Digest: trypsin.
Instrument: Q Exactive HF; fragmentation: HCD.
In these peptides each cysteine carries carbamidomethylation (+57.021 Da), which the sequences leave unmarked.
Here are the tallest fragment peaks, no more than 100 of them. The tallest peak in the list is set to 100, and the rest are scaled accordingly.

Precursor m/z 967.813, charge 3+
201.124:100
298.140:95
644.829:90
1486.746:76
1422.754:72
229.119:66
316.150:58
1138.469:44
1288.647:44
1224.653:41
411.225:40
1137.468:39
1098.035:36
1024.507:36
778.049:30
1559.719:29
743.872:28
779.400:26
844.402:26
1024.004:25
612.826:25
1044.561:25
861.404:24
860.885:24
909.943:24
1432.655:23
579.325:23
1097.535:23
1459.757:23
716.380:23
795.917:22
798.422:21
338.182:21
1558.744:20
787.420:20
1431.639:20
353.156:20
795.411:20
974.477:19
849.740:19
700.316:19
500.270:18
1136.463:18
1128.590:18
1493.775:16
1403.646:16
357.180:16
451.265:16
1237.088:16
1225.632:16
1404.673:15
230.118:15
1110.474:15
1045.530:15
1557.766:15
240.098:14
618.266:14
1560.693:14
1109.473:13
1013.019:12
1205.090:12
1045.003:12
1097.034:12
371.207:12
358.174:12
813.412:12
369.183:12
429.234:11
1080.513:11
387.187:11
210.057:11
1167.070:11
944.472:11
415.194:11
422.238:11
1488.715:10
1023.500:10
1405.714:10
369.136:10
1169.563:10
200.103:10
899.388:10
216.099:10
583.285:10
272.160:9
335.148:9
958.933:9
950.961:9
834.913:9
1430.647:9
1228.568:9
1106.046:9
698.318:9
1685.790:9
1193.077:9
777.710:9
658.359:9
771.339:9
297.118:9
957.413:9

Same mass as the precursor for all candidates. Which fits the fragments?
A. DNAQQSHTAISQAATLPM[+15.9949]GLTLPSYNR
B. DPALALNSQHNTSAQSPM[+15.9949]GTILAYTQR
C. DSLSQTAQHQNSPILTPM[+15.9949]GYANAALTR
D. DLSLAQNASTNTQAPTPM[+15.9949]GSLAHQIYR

Best fit: D
Matched b and y ions by option: 0 for A, 0 for B, 2 for C and 21 for D.

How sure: 99%
Peak assignments: {"AQ internal": 200.10, "a2": 201.12, "TN internal": 216.10, "b2": 229.12, "SLA internal": 272.16, "b3-H2O": 298.14, "b3": 316.15, "y2": 338.18, "b4-H2O": 411.23, "NTQA internal": 415.19, "b4": 429.23, "y3": 451.27, "b5": 500.27, "y4": 579.33, "y11-CH4SO++": 612.83, "y11++": 644.83, "y5": 716.38, "y13++": 743.87, "y14++": 779.40, "y6": 787.42, "b8-H2O": 795.41, "b8": 813.41, "y15-NH3++": 834.91, "y17++": 950.96, "y9": 1044.56, "y19++": 1045.00, "y20++": 1080.51, "b11-H2O": 1097.54, "y22-NH3++": 1193.08, "y23-CH4SO++": 1205.09, "y11-CH4SO": 1224.65, "y23-NH3++": 1228.57, "y23++": 1237.09, "y11": 1288.65, "y13-CH4SO": 1422.75, "y13": 1486.75, "y14-CH4SO": 1493.78, "y14": 1557.77}